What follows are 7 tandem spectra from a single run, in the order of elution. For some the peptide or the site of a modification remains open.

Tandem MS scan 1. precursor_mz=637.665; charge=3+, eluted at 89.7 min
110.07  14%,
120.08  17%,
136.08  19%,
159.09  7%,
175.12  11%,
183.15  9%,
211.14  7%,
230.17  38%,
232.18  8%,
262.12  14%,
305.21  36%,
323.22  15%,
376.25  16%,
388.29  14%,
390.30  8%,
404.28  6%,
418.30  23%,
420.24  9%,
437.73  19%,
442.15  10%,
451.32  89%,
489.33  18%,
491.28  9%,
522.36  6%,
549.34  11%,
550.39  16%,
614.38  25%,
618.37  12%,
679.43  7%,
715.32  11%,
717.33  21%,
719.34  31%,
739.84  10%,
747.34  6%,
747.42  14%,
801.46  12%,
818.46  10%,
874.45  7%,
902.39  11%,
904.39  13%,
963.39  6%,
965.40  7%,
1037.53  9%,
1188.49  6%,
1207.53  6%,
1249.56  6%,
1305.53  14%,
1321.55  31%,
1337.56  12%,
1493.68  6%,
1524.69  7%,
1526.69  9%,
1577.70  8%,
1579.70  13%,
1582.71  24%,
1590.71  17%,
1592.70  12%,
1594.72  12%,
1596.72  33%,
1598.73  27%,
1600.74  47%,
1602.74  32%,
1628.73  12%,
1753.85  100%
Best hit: [TMTpro]-LMIEMDGTENK[TMTpro] and a sodium ion in place of a proton (+21.982 Da), position not fixed by the fragments
Confidence: 0.90
Measured neutral mass: 1909.973 Da
Ion assignments:
110.07  14% (unassigned),
120.08  17% (unassigned),
136.08  19% (unassigned),
159.09  7% (unassigned),
175.12  11% (unassigned),
183.15  9% (unassigned),
211.14  7% (unassigned),
230.17  38% (unassigned),
232.18  8% (unassigned),
262.12  14% (unassigned),
305.21  36% (tag ion),
323.22  15% (unassigned),
376.25  16% (unassigned),
388.29  14% (unassigned),
390.30  8% (a1),
404.28  6% (unassigned),
418.30  23% (b1),
420.24  9% (unassigned),
437.73  19% (y5++),
442.15  10% (unassigned),
451.32  89% (y1),
489.33  18% (unassigned),
491.28  9% (unassigned),
522.36  6% (unassigned),
549.34  11% (b2),
550.39  16% (unassigned),
614.38  25% (unassigned),
618.37  12% (unassigned),
679.43  7% (unassigned),
715.32  11% (unassigned),
717.33  21% (unassigned),
719.34  31% (unassigned),
739.84  10% (unassigned),
747.34  6% (unassigned),
747.42  14% (unassigned),
801.46  12% (unassigned),
818.46  10% (unassigned),
874.45  7% (y5),
902.39  11% (unassigned),
904.39  13% (unassigned),
963.39  6% (unassigned),
965.40  7% (unassigned),
1037.53  9% (b6),
1188.49  6% (unassigned),
1207.53  6% (unassigned),
1249.56  6% (y8),
1305.53  14% (unassigned),
1321.55  31% (unassigned),
1337.56  12% (unassigned),
1493.68  6% (y10),
1524.69  7% (unassigned),
1526.69  9% (unassigned),
1577.70  8% (unassigned),
1579.70  13% (unassigned),
1582.71  24% (unassigned),
1590.71  17% (unassigned),
1592.70  12% (unassigned),
1594.72  12% (unassigned),
1596.72  33% (unassigned),
1598.73  27% (unassigned),
1600.74  47% (unassigned),
1602.74  32% (unassigned),
1628.73  12% (unassigned),
1753.85  100% (unassigned)

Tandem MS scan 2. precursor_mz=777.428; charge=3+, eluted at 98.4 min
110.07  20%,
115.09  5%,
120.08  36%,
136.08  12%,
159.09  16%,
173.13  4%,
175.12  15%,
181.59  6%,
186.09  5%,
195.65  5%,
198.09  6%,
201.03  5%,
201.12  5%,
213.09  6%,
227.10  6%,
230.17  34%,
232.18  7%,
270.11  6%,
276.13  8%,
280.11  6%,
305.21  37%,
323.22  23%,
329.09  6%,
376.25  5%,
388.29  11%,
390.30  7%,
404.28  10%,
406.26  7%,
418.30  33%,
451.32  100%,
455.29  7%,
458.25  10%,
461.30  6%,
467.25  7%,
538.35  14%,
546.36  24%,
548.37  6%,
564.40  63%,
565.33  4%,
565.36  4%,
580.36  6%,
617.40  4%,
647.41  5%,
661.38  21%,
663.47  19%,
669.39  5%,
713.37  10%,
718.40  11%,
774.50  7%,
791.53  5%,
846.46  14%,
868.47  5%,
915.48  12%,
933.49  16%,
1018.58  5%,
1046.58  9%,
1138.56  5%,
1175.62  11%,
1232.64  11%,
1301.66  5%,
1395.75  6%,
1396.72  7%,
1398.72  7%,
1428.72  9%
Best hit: [TMTpro]-IQN[Deamidated]GQSLEGC[Carbamidomethyl]FQVIK[TMTpro]
Confidence: 0.99
Molecular formula: C90[13C]14H170N22[15N]4O31S; Measured neutral mass: 2329.262 Da; Order not fixed by the main ion series: C10-F11
Ion assignments:
110.07  20% (unassigned),
115.09  5% (unassigned),
120.08  36% (Imm-F),
136.08  12% (unassigned),
159.09  16% (unassigned),
173.13  4% (internal SL-CO),
175.12  15% (unassigned),
181.59  6% (unassigned),
186.09  5% (internal GQ),
195.65  5% (unassigned),
198.09  6% (unassigned),
201.03  5% (unassigned),
201.12  5% (internal SL),
213.09  6% (unassigned),
227.10  6% (unassigned),
230.17  34% (unassigned),
232.18  7% (unassigned),
270.11  6% (unassigned),
276.13  8% (internal FQ),
280.11  6% (unassigned),
305.21  37% (tag ion),
323.22  23% (unassigned),
329.09  6% (unassigned),
376.25  5% (unassigned),
388.29  11% (unassigned),
390.30  7% (a1),
404.28  10% (unassigned),
406.26  7% (unassigned),
418.30  33% (b1),
451.32  100% (y1),
455.29  7% (unassigned),
458.25  10% (unassigned),
461.30  6% (unassigned),
467.25  7% (unassigned),
538.35  14% (unassigned),
546.36  24% (b2),
548.37  6% (unassigned),
564.40  63% (y2),
565.33  4% (unassigned),
565.36  4% (unassigned),
580.36  6% (unassigned),
617.40  4% (unassigned),
647.41  5% (unassigned),
661.38  21% (b3),
663.47  19% (y3),
669.39  5% (unassigned),
713.37  10% (unassigned),
718.40  11% (b4),
774.50  7% (y4-NH3),
791.53  5% (y4),
846.46  14% (b5),
868.47  5% (unassigned),
915.48  12% (b6-H2O),
933.49  16% (b6),
1018.58  5% (a7),
1046.58  9% (b7),
1138.56  5% (unassigned),
1175.62  11% (b8),
1232.64  11% (b9),
1301.66  5% (unassigned),
1395.75  6% (unassigned),
1396.72  7% (unassigned),
1398.72  7% (unassigned),
1428.72  9% (unassigned)

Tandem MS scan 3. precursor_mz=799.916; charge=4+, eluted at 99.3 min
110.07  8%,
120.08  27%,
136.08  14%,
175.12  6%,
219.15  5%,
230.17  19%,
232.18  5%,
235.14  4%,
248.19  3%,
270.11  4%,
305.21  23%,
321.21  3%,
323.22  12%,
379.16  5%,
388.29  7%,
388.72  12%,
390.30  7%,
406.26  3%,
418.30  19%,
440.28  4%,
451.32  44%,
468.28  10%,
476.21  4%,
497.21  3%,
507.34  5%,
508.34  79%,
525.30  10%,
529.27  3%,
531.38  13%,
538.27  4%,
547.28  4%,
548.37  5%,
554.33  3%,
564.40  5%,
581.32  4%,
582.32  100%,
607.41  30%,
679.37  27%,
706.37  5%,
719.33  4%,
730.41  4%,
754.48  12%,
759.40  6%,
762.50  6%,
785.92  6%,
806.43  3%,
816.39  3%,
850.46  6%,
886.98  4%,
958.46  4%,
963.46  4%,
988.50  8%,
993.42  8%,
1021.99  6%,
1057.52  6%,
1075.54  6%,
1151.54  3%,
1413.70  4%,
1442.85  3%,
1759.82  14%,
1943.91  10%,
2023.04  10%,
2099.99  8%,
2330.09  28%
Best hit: no reliable match
Measured neutral mass: 3195.635 Da

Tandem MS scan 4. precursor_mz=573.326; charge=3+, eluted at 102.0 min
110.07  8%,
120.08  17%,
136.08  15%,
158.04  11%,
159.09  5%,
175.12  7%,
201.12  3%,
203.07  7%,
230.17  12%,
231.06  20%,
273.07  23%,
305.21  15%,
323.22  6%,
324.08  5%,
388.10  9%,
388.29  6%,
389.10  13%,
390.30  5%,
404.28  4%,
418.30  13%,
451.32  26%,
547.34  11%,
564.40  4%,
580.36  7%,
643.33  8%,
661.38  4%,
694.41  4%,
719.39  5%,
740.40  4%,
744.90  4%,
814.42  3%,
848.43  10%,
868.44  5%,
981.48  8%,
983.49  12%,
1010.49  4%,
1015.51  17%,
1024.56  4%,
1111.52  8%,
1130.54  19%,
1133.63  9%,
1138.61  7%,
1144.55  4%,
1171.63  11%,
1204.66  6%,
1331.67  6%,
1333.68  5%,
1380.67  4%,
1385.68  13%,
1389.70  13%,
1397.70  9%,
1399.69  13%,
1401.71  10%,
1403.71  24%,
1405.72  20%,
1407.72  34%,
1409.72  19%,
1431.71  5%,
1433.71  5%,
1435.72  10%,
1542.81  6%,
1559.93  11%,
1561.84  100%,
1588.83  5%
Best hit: [TMTpro]-IEFPLPDEK[TMTpro] plus a sodium ion in place of a proton (+21.982 Da), site not determined
Confidence: 0.90
Measured neutral mass: 1716.956 Da
Ion assignments:
110.07  8% (unassigned),
120.08  17% (Imm-F),
136.08  15% (unassigned),
158.04  11% (unassigned),
159.09  5% (unassigned),
175.12  7% (unassigned),
201.12  3% (unassigned),
203.07  7% (unassigned),
230.17  12% (unassigned),
231.06  20% (unassigned),
273.07  23% (unassigned),
305.21  15% (tag ion),
323.22  6% (unassigned),
324.08  5% (unassigned),
388.10  9% (unassigned),
388.29  6% (unassigned),
389.10  13% (unassigned),
390.30  5% (a1),
404.28  4% (unassigned),
418.30  13% (b1),
451.32  26% (y1),
547.34  11% (b2),
564.40  4% (unassigned),
580.36  7% (y2),
643.33  8% (unassigned),
661.38  4% (unassigned),
694.41  4% (b3),
719.39  5% (unassigned),
740.40  4% (unassigned),
744.90  4% (unassigned),
814.42  3% (y4),
848.43  10% (unassigned),
868.44  5% (unassigned),
981.48  8% (unassigned),
983.49  12% (unassigned),
1010.49  4% (unassigned),
1015.51  17% (unassigned),
1024.56  4% (y6),
1111.52  8% (unassigned),
1130.54  19% (unassigned),
1133.63  9% (unassigned),
1138.61  7% (b7),
1144.55  4% (unassigned),
1171.63  11% (y7),
1204.66  6% (unassigned),
1331.67  6% (unassigned),
1333.68  5% (unassigned),
1380.67  4% (unassigned),
1385.68  13% (unassigned),
1389.70  13% (unassigned),
1397.70  9% (unassigned),
1399.69  13% (unassigned),
1401.71  10% (unassigned),
1403.71  24% (unassigned),
1405.72  20% (unassigned),
1407.72  34% (unassigned),
1409.72  19% (unassigned),
1431.71  5% (unassigned),
1433.71  5% (unassigned),
1435.72  10% (unassigned),
1542.81  6% (unassigned),
1559.93  11% (unassigned),
1561.84  100% (unassigned),
1588.83  5% (unassigned)

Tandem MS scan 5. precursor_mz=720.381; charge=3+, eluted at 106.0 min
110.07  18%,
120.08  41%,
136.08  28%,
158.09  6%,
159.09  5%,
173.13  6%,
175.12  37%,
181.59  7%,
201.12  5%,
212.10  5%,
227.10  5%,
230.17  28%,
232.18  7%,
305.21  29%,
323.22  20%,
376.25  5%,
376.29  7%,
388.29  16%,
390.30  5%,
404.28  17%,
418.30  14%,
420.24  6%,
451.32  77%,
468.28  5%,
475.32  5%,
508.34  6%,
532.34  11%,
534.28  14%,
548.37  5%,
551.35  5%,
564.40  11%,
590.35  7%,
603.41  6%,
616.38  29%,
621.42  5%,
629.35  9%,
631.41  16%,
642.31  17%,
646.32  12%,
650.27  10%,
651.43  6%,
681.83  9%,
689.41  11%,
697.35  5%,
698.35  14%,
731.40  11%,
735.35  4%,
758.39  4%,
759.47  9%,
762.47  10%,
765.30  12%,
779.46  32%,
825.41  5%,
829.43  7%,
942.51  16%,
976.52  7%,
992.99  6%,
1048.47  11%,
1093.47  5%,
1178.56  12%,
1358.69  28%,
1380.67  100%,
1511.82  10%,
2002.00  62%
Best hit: [TMTpro]-VFLDPNTLSDDGTVALR with a sodium ion in place of a proton (+21.982 Da); the site is not settled
Confidence: 0.40
Measured neutral mass: 2158.121 Da
Ion assignments:
110.07  18% (unassigned),
120.08  41% (Imm-F),
136.08  28% (unassigned),
158.09  6% (y1-NH3),
159.09  5% (unassigned),
173.13  6% (unassigned),
175.12  37% (y1),
181.59  7% (unassigned),
201.12  5% (unassigned),
212.10  5% (unassigned),
227.10  5% (unassigned),
230.17  28% (unassigned),
232.18  7% (unassigned),
305.21  29% (tag ion),
323.22  20% (unassigned),
376.25  5% (unassigned),
376.29  7% (a1),
388.29  16% (unassigned),
390.30  5% (unassigned),
404.28  17% (b1),
418.30  14% (unassigned),
420.24  6% (unassigned),
451.32  77% (unassigned),
468.28  5% (unassigned),
475.32  5% (unassigned),
508.34  6% (unassigned),
532.34  11% (unassigned),
534.28  14% (unassigned),
548.37  5% (unassigned),
551.35  5% (b2),
564.40  11% (unassigned),
590.35  7% (unassigned),
603.41  6% (unassigned),
616.38  29% (y6),
621.42  5% (unassigned),
629.35  9% (unassigned),
631.41  16% (unassigned),
642.31  17% (y12++),
646.32  12% (unassigned),
650.27  10% (internal PNTLSD[Cation:Na]),
651.43  6% (unassigned),
681.83  9% (y13-H2O++),
689.41  11% (unassigned),
697.35  5% (unassigned),
698.35  14% (unassigned),
731.40  11% (y7),
735.35  4% (unassigned),
758.39  4% (unassigned),
759.47  9% (unassigned),
762.47  10% (unassigned),
765.30  12% (unassigned),
779.46  32% (b4),
825.41  5% (unassigned),
829.43  7% (unassigned),
942.51  16% (unassigned),
976.52  7% (unassigned),
992.99  6% (unassigned),
1048.47  11% (unassigned),
1093.47  5% (unassigned),
1178.56  12% (unassigned),
1358.69  28% (unassigned),
1380.67  100% (y13),
1511.82  10% (unassigned),
2002.00  62% (unassigned)

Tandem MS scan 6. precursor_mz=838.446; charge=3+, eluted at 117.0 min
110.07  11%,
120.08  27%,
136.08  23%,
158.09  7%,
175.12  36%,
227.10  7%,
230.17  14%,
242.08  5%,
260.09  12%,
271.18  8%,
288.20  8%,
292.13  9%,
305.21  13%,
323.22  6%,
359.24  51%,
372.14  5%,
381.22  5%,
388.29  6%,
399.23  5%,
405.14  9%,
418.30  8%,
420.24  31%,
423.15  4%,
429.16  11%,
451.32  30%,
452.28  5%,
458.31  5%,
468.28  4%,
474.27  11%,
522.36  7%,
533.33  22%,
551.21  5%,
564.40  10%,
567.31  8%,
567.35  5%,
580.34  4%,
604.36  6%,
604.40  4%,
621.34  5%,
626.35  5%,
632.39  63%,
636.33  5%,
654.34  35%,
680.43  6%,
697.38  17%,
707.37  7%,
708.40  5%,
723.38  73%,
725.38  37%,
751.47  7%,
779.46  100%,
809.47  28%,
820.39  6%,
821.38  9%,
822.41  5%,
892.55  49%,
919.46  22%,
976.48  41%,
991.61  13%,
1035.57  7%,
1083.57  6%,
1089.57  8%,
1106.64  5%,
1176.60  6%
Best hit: [TMTpro]-DIVFLVDGSSSLGPSNFN[Deamidated]AIR
Confidence: 0.99
Molecular formula: C106[13C]7H178N26[15N]2O36; Measured neutral mass: 2512.316 Da; Order not fixed by the main ion series: G8-S10, S15-N16
Ion assignments:
110.07  11% (unassigned),
120.08  27% (Imm-F),
136.08  23% (unassigned),
158.09  7% (y1-NH3),
175.12  36% (y1),
227.10  7% (unassigned),
230.17  14% (unassigned),
242.08  5% (internal DGS-H2O),
260.09  12% (internal DGS),
271.18  8% (y2-NH3),
288.20  8% (y2),
292.13  9% (unassigned),
305.21  13% (tag ion),
323.22  6% (unassigned),
359.24  51% (y3),
372.14  5% (unassigned),
381.22  5% (unassigned),
388.29  6% (unassigned),
399.23  5% (unassigned),
405.14  9% (unassigned),
418.30  8% (unassigned),
420.24  31% (b1),
423.15  4% (unassigned),
429.16  11% (unassigned),
451.32  30% (unassigned),
452.28  5% (unassigned),
458.31  5% (unassigned),
468.28  4% (unassigned),
474.27  11% (y4),
522.36  7% (unassigned),
533.33  22% (b2),
551.21  5% (unassigned),
564.40  10% (unassigned),
567.31  8% (unassigned),
567.35  5% (unassigned),
580.34  4% (unassigned),
604.36  6% (unassigned),
604.40  4% (a3),
621.34  5% (y5),
626.35  5% (unassigned),
632.39  63% (b3),
636.33  5% (unassigned),
654.34  35% (unassigned),
680.43  6% (unassigned),
697.38  17% (unassigned),
707.37  7% (unassigned),
708.40  5% (unassigned),
723.38  73% (unassigned),
725.38  37% (unassigned),
751.47  7% (a4),
779.46  100% (b4),
809.47  28% (unassigned),
820.39  6% (unassigned),
821.38  9% (unassigned),
822.41  5% (y7),
892.55  49% (b5),
919.46  22% (y8),
976.48  41% (y9),
991.61  13% (b6),
1035.57  7% (unassigned),
1083.57  6% (unassigned),
1089.57  8% (y10),
1106.64  5% (b7),
1176.60  6% (y11)

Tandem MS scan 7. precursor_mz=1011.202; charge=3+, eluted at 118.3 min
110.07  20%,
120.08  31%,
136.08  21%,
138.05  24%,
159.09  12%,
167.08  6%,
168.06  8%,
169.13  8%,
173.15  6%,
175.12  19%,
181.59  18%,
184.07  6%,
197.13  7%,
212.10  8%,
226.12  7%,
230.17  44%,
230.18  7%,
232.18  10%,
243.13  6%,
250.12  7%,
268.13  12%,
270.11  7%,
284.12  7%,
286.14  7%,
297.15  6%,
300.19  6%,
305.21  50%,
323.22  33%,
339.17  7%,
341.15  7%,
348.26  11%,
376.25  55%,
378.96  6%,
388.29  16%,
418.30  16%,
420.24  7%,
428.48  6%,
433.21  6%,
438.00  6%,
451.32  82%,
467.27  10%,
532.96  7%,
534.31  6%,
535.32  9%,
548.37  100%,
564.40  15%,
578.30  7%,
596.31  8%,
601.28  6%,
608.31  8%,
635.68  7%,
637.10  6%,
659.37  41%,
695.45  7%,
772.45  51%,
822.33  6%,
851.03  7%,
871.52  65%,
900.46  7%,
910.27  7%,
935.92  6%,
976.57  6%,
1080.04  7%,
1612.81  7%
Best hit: [TMTpro]-APGELVPTSFFIGDQN[Deamidated]GEATFPK[TMTpro]
Confidence: 0.75
Alternatives: [TMTpro]-APGELVPTSFFIGDQ[Deamidated]NGEATFPK[TMTpro] (0.05)
Measured neutral mass: 3030.584 Da
Ion assignments, assuming the first:
110.07  20% (unassigned),
120.08  31% (Imm-F),
136.08  21% (unassigned),
138.05  24% (unassigned),
159.09  12% (unassigned),
167.08  6% (unassigned),
168.06  8% (unassigned),
169.13  8% (internal VP-CO),
173.15  6% (unassigned),
175.12  19% (unassigned),
181.59  18% (unassigned),
184.07  6% (unassigned),
197.13  7% (internal VP),
212.10  8% (unassigned),
226.12  7% (unassigned),
230.17  44% (unassigned),
230.18  7% (unassigned),
232.18  10% (unassigned),
243.13  6% (internal EL),
250.12  7% (unassigned),
268.13  12% (internal PTS-H2O),
270.11  7% (unassigned),
284.12  7% (internal PGE),
286.14  7% (internal PTS),
297.15  6% (unassigned),
300.19  6% (unassigned),
305.21  50% (tag ion),
323.22  33% (unassigned),
339.17  7% (unassigned),
341.15  7% (unassigned),
348.26  11% (a1),
376.25  55% (b1),
378.96  6% (unassigned),
388.29  16% (unassigned),
418.30  16% (unassigned),
420.24  7% (unassigned),
428.48  6% (unassigned),
433.21  6% (internal PTSF),
438.00  6% (unassigned),
451.32  82% (y1),
467.27  10% (unassigned),
532.96  7% (unassigned),
534.31  6% (unassigned),
535.32  9% (unassigned),
548.37  100% (y2),
564.40  15% (unassigned),
578.30  7% (unassigned),
596.31  8% (unassigned),
601.28  6% (unassigned),
608.31  8% (unassigned),
635.68  7% (unassigned),
637.10  6% (unassigned),
659.37  41% (b4),
695.45  7% (y3),
772.45  51% (b5),
822.33  6% (unassigned),
851.03  7% (unassigned),
871.52  65% (b6),
900.46  7% (unassigned),
910.27  7% (unassigned),
935.92  6% (unassigned),
976.57  6% (unassigned),
1080.04  7% (unassigned),
1612.81  7% (unassigned)

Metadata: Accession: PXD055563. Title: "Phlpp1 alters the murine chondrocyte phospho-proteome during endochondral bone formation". The material is from Mus musculus. Digestion was done with trypsin. The peptides were measured on Orbitrap Fusion Lumos.